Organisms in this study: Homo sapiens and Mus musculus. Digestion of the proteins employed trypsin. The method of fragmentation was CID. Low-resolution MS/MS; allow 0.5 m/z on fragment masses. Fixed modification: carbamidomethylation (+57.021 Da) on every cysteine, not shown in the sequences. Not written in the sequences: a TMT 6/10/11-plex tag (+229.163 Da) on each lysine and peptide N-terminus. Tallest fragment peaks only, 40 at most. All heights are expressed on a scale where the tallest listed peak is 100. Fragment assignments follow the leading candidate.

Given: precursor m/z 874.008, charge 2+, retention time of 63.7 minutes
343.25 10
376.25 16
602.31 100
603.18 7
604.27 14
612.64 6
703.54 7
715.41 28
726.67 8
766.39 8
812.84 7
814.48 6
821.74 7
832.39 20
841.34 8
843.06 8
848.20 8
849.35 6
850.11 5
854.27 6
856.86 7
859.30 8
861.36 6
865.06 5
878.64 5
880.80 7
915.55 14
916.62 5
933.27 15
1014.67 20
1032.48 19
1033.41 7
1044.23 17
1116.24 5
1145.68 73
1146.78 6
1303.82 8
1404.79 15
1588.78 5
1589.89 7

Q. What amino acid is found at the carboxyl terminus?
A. Lysine, written K.

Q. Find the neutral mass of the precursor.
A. (m/z − 1.00728) × 2 = 1746.001 Da.

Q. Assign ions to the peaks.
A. 376.25 -> y1 +K, 602.31 -> y3 +PE, 715.41 -> y4 +I, 915.55 -> y6 +TV, 1303.82 -> y9 +CVE, 1404.79 -> y10 +T, 343.25 -> b1 +I, 604.27 -> b3 +TC, 832.39 -> b5 +VE, 933.27 -> b6 +T, 1032.48 -> b7 +V, 1145.68 -> b8 +I, 865.06 -> precursor-H2O++, 603.18 -> y3 isotope, 916.62 -> y6 isotope, 1033.41 -> b7 isotope, 1146.78 -> b8 isotope

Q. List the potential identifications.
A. ITCVETVIPEK
Estimated confidence: very strong

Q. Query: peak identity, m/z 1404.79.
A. The identity of the m/z 1404.79 peak is y10: the last 10 residues (TCVETVIPEK), charge 1+.